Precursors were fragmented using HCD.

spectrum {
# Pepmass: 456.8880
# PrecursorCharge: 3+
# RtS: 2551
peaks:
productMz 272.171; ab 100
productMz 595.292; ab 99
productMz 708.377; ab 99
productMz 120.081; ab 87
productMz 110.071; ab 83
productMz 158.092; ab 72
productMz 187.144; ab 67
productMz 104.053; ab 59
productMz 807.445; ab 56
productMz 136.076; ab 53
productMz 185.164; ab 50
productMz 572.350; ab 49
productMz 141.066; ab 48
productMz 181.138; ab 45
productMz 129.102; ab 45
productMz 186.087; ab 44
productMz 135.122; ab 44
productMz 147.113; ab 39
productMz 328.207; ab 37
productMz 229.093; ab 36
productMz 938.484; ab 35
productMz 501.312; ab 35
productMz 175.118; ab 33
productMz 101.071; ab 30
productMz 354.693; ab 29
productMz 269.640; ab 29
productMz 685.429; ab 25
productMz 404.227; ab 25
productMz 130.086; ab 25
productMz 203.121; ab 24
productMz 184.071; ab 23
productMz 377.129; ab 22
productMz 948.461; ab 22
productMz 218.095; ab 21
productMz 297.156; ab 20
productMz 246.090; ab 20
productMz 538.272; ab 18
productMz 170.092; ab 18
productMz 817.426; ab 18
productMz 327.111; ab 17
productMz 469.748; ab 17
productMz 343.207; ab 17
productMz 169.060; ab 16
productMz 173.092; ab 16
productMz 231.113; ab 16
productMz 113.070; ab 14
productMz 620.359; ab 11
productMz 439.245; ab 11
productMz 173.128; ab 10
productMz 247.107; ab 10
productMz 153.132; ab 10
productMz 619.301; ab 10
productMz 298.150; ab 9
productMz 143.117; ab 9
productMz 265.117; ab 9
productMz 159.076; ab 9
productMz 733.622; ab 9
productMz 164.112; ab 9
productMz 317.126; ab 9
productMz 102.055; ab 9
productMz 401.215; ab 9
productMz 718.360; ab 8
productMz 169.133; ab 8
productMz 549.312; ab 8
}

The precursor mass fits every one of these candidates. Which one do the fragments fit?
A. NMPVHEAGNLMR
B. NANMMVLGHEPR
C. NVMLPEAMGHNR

Candidate B: NANMMVLGHEPR. Matching the b and y ions to the spectrum gives 2 for A, 14 for B and 1 for C.

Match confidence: 99%
Fragment assignments: y1 = 175.118 | y2 = 272.171 | y3 = 401.215 | y4 = 538.272 | y4++ = 269.640 | y5 = 595.292 | y5++ = 298.150 | y6 = 708.377 | y6++ = 354.693 | y7 = 807.445 | y7++ = 404.227 | y8 = 938.484 | y8++ = 469.748 | b2 = 186.087 | b2-NH3 = 169.060 | a2 = 158.092 | int(MV-CO) = 203.121 | int(NM-CO) = 218.095 | int(MV) = 231.113 | int(NM) = 246.090 | int(ANM) = 317.126 | int(NMM) = 377.129 | Imm-E = 102.055 | Imm-M = 104.053 | Imm-H = 110.071